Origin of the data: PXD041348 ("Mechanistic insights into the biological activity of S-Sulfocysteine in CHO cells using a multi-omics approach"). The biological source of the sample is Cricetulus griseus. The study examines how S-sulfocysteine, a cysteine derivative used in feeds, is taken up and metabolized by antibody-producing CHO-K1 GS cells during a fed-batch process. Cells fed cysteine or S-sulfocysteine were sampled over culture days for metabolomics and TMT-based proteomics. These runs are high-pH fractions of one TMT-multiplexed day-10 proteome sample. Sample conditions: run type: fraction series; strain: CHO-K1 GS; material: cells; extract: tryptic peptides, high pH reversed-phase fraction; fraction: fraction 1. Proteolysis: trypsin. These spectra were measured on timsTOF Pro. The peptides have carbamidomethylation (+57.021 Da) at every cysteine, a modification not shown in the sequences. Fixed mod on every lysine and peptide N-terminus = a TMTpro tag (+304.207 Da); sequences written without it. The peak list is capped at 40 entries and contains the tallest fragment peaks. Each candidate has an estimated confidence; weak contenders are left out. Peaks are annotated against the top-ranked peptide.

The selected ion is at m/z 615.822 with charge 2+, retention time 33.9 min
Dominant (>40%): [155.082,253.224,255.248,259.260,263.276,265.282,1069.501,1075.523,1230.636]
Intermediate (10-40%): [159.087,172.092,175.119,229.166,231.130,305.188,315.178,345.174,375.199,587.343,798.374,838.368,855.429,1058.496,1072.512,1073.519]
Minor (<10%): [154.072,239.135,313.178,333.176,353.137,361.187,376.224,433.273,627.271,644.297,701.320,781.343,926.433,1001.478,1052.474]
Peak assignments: 175.12 [y_1 +R] | 375.20 [y_3 +AE] | 644.30 [y_6 +PGD] | 701.32 [y_7 +G] | 798.37 [y_8 +P] | 433.27 [b_2 +AG] | 587.34 [b_4 +PG] | 627.27 [y_6-17] | 781.34 [y_8-17] | 838.37 [y_9-17] | 1230.64 [p]
Proposed sequence: AGPGPGDAER [probable, 90%]
Modifications: only the fixed ones
Calculated monoisotopic mass: 1229.6325 Da
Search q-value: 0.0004
Observed mass: 1229.629 Da